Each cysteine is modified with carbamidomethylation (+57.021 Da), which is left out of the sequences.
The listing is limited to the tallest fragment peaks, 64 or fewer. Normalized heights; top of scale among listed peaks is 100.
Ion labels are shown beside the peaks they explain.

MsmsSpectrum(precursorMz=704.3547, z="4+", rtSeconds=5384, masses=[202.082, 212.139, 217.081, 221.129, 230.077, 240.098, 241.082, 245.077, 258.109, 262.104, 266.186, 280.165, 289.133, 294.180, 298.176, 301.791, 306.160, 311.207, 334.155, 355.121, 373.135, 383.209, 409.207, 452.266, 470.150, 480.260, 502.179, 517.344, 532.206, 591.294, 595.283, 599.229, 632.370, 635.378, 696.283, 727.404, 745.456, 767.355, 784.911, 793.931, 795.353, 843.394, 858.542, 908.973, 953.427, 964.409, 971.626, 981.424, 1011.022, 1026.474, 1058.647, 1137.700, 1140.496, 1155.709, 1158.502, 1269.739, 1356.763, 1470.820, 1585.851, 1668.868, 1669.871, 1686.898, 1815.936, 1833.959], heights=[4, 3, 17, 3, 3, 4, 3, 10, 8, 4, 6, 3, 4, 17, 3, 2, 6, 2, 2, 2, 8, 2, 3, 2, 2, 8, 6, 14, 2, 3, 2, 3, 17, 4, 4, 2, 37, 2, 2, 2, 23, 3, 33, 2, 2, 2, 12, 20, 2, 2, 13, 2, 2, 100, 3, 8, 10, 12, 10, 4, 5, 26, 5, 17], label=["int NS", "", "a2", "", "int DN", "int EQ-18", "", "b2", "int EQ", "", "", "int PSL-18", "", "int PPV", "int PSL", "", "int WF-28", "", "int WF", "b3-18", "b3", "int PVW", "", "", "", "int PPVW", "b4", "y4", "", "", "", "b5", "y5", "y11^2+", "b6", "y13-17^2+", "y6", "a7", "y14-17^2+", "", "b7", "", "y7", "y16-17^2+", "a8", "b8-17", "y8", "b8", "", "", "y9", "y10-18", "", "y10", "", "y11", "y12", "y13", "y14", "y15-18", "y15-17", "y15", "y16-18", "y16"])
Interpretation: DEQEPPVWFTDNSNPSLILDTIKR (confident)
Mods: none; Theoretical neutral mass: 2813.3872 Da; Matched intensity: 90%; Cleavages seen: 19 of 23; Protein match: Alpha-mannosidase (SMACR_00353, A0A8S8ZHH8); Residues: 977-1000; Organism: Sordaria macrospora; Observed mass: 2813.390 Da; Specificity: one end was not made by the enzyme

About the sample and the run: Sampled organism(s): Sordaria macrospora. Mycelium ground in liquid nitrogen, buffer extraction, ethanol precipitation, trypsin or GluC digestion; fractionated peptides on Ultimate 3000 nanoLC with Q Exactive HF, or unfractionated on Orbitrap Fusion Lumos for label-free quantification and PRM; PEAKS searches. Conditions of this sample: strain: R19027 (wild type); genotype: wild type; genome: PRJNA391581; material: mycelium; time: 7 days; medium: BMM liquid medium; method: trypsin digestion, pH 8. The protease here was trypsin.